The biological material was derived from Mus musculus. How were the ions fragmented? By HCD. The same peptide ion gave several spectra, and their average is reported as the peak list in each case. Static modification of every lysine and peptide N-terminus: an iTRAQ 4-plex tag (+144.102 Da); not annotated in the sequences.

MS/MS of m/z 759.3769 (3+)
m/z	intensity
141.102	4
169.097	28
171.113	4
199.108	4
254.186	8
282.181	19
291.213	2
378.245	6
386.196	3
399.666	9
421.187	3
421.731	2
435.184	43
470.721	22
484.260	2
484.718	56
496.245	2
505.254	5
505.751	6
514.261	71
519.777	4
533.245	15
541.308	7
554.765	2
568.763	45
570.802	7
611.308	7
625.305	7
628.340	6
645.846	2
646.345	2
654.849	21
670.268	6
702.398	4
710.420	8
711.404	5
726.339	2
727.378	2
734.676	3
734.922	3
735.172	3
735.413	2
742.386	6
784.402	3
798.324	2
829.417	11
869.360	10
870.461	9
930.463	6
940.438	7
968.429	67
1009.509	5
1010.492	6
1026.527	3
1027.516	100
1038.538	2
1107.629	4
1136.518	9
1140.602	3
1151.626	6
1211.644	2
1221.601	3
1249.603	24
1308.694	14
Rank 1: RSS[+79.9663]DQAVPAIPTSNSYSK
Posterior probability: 55%
Runners-up: RS[+79.9663]SDQAVPAIPTSNSYSK (45%)
Too few site-determining ions to place the modification firmly.
Source protein: Serine/threonine-protein kinase MARK2 (Mark2, Q05512)
Ion assignments under the best match:
internal PA-CO 141.102
internal PA 169.097
internal AV 171.113
internal PT 199.108
internal PAI 282.181
y1 291.213
y2 378.245
b6-H3PO4 2+ 386.196
b5 2+ 399.666
b6 2+ 435.184
b8-H3PO4 2+ 484.260
b7 2+ 484.718
y8-H2O 2+ 505.254
y8-NH3 2+ 505.751
y8 2+ 514.261
b9-H3PO4 2+ 519.777
b8 2+ 533.245
y3 541.308
b9 2+ 568.763
y9 2+ 570.802
b10 2+ 625.305
y4 628.340
y11-H2O 2+ 645.846
y11-H2O 2+ isotope 646.345
y11 2+ 654.849
b4 670.268
y5 742.386
b5 798.324
y6 829.417
b6 869.360
y7 930.463
a7 940.438
b7 968.429
y8-H2O 1009.509
y8-NH3 1010.492
y8 1027.516
b9-H3PO4 1038.538
b9 1136.518
y9 1140.602
b10-H3PO4 1151.626
y10 1211.644
a10 1221.601
b10 1249.603
y11 1308.694